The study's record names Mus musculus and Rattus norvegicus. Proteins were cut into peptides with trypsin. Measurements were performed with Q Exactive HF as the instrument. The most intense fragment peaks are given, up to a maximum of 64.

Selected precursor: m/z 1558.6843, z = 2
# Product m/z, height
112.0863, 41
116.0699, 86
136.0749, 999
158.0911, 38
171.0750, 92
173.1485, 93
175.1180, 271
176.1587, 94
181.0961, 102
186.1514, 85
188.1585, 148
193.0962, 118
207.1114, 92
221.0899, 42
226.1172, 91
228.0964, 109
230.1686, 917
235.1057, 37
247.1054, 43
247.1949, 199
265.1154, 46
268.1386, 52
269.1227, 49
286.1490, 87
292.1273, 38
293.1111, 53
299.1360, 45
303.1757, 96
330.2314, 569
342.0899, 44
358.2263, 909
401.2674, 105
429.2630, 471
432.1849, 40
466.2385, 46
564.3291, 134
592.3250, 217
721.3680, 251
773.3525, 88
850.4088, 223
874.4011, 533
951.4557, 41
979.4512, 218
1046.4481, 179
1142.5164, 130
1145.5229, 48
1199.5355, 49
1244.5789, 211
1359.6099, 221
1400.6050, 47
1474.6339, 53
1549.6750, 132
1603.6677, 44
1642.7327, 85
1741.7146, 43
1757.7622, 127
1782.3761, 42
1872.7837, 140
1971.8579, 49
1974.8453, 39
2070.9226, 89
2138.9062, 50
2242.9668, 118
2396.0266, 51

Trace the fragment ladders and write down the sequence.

Since the precursor at m/z 1558.6843 has charge 2+, its neutral mass is 3115.354 Da.

The y ions, taken from the C-terminus, build up from water plus a proton (19.018):
y1 175.1180: +156.1002 = R
y2 303.1757: +128.0577 = Q
y3 466.2385: +163.0628 = Y
y(n) 773.3525: +307.1140 = an unread stretch
y(n) 874.4011: +101.0486 = T
y(n) 1046.4481: +172.0470 = a gap that may be D + G (this step gives no order)
y(n) 1145.5229: +99.0748 = V
y(n) 1244.5789: +99.0560 = V
y(n) 1359.6099: +115.0310 = D
y(n) 1474.6339: +115.0240 = D
y(n) 1603.6677: +129.0338 = E
y(n) 1974.8453: +371.1776 = an unread stretch
Delta mass, final y ion to intact peptide (MH+): 1141.52 = an unread stretch

b-ion ladder, read starting at the N-terminus, from a single proton (1.007):
b1 358.2263: +357.2190 = Q with the terminal +229.16
b2 429.2630: +71.0367 = A
b3 592.3250: +163.0620 = Y
b4 721.3680: +129.0430 = E
b5 850.4088: +129.0408 = E
b6 979.4512: +129.0424 = E
b7 1142.5164: +163.0652 = Y
b8 1199.5355: +57.0191 = G
b10 1400.6050: +201.0695 = a gap that may be N + S (this step gives no order)
b12 1642.7327: +242.1277 = a gap that may be E + L/I (this step gives no order)
b13 1757.7622: +115.0295 = D
b14 1872.7837: +115.0215 = D
b15 1971.8579: +99.0742 = V
b16 2070.9226: +99.0647 = V
b18 2242.9668: +172.0442 = a gap that may be D + G (this step gives no order)

Joining the ladders at b 1400.6050 and y 1603.6677: 113.10 = L/I

Result: (+229.16)-QAYEEEYG{201.0695}LEDDVV{172.0442}T{307.1140}YQR, incomplete where a mass is shown. Mass does not tell L from I, so L stands for either.

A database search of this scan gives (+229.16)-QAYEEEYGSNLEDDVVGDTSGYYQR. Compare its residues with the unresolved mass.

201.0695: SN, 201.075 by calculation
172.0442: GD, 172.048 by calculation
307.1140: SGY, 307.117 by calculation
Its calculated mass is 3115.373 Da, and the precursor gives 3115.354.

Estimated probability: 0.99
Labelled peaks: immonium R-NH3 at 112.09 | immonium Y at 136.07 | y1-NH3 at 158.09 | y1 at 175.12 | int YG-CO at 193.10 | int AY-CO at 207.11 | int YG at 221.09 | tag ion at 230.17 | int AY at 235.11 | int YE-CO at 265.12 | y2-NH3 at 286.15 | int YQ at 292.13 | int YE at 293.11 | y2 at 303.18 | a1 at 330.23 | b1 at 358.23 | a2 at 401.27 | b2 at 429.26 | y3 at 466.24 | a3 at 564.33 | b3 at 592.33 | b4 at 721.37 | y6 at 773.35 | b5 at 850.41 | y7 at 874.40 | a6 at 951.46 | b6 at 979.45 | y9 at 1046.45 | b7 at 1142.52 | y10 at 1145.52 | b8 at 1199.54 | y11 at 1244.58 | y12 at 1359.61 | b10 at 1400.61 | y13 at 1474.63 | p-H2O²⁺ at 1549.68 | y14 at 1603.67 | b12 at 1642.73 | b13 at 1757.76 | b14 at 1872.78 | b15 at 1971.86 | y18 at 1974.85 | b16 at 2070.92 | b18 at 2242.97